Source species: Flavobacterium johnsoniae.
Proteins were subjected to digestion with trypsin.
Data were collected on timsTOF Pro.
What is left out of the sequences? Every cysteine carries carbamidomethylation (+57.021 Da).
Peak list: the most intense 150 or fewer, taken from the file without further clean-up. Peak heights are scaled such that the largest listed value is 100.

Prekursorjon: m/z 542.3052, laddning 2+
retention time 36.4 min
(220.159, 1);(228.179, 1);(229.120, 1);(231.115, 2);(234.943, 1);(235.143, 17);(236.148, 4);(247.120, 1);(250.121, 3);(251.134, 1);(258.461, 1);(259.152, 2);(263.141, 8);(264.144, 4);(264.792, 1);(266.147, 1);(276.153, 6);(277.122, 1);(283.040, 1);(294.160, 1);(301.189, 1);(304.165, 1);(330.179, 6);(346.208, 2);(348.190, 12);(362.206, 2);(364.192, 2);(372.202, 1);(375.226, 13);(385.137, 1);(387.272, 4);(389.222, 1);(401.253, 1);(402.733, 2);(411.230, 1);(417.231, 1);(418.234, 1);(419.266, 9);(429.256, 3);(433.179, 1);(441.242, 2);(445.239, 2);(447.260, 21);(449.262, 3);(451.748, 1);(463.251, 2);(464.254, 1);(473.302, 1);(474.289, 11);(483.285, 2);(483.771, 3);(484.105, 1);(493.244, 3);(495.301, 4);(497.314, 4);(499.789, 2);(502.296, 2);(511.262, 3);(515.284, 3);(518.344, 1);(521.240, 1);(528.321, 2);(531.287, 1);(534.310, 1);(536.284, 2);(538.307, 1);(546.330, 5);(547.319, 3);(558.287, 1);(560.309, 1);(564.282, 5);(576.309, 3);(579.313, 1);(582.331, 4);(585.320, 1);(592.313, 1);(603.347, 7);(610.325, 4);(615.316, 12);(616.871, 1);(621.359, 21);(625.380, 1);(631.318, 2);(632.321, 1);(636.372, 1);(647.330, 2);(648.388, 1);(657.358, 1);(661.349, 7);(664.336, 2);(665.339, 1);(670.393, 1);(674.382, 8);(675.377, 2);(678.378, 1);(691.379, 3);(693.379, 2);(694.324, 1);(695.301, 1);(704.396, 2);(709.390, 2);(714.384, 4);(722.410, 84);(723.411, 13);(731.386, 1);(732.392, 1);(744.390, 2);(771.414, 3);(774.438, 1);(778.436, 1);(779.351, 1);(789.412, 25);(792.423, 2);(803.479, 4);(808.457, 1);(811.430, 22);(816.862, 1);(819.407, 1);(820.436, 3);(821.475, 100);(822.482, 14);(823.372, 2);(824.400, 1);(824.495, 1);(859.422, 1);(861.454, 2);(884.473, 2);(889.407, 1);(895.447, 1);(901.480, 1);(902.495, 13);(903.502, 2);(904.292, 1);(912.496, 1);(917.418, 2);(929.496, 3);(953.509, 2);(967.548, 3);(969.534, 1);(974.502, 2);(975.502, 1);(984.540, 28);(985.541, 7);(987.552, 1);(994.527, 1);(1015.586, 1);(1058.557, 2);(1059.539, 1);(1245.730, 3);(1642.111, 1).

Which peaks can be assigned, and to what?
- 276.153: y2
- 375.226: y3
- 474.289: y4
- 621.359: y5
- 722.410: y6
- 821.475: y7
- 984.540: y8
- 263.141: b2
- 362.206: b3
- 463.251: b4
- 610.325: b5
- 709.390: b6
- 808.457: b7
- 603.347: y5-H2O
- 704.396: y6-H2O
- 803.479: y7-H2O
- 402.733: y7-NH3++
- 483.771: y8-H2O++
- 445.239: b4-H2O
- 592.313: b5-H2O
- 691.379: b6-H2O
- 235.143: a2
- 582.331: a5
- 229.120: internal-VE
- 330.179: internal-VTF-H2O
- 348.190: internal-VTF
- 447.260: internal-VTFV
- 236.148: a2 13C
- 464.254: b4 13C
- 723.411: y6 13C
- 822.482: y7 13C
- 985.541: y8 13C

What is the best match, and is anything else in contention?
VYVTFVVEK, 99%

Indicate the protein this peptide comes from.
Outer membrane transport energization protein TonB (SAMN05444388_11110, A0A1M5T6L6), residues 204 to 212 (other genes whose proteins hold it: 7).

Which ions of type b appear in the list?
b2, b3, b4, b5, b6 and b7.

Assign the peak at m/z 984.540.
m/z 984.540 is labelled y8, which refers to the last 8 residues (YVTFVVEK), charge 1+.